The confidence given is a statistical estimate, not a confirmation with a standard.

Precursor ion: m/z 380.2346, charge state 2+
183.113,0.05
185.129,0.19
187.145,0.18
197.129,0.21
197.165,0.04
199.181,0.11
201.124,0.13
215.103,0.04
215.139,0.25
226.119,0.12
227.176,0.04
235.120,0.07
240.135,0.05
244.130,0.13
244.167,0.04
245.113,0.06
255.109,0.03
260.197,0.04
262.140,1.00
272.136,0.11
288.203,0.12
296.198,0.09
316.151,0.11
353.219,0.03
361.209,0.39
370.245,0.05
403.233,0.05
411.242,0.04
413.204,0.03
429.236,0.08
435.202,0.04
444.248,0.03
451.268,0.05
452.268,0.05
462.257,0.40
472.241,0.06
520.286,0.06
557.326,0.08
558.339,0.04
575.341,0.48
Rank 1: AILTVDK, 0.95
Calculated mass: 758.4538 Da
Explained intensity: 77%
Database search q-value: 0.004
Interpreted peaks:
183.113,0.05 = int TV-H2O
185.129,0.19 = b2
187.145,0.18 = int LT-CO
197.129,0.21 = int LT-H2O
197.165,0.04 = ?
199.181,0.11 = int IL-CO
201.124,0.13 = int TV
215.103,0.04 = int VD
215.139,0.25 = int LT
226.119,0.12 = ?
227.176,0.04 = int IL
235.120,0.07 = ?
240.135,0.05 = ?
244.130,0.13 = y2-H2O
244.167,0.04 = ?
245.113,0.06 = y2-NH3
255.109,0.03 = ?
260.197,0.04 = ?
262.140,1.00 = y2
272.136,0.11 = ?
288.203,0.12 = ?
296.198,0.09 = ?
316.151,0.11 = int TVD
353.219,0.03 = ?
361.209,0.39 = y3
370.245,0.05 = ?
403.233,0.05 = ?
411.242,0.04 = ?
413.204,0.03 = ?
429.236,0.08 = int LTVD
435.202,0.04 = ?
444.248,0.03 = y4-H2O
451.268,0.05 = ?
452.268,0.05 = ?
462.257,0.40 = y4
472.241,0.06 = ?
520.286,0.06 = ?
557.326,0.08 = y5-H2O
558.339,0.04 = ?
575.341,0.48 = y5

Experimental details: Cleaved with trypsin. The peptide ions were fragmented by HCD; the mass spectrometer was Q Exactive.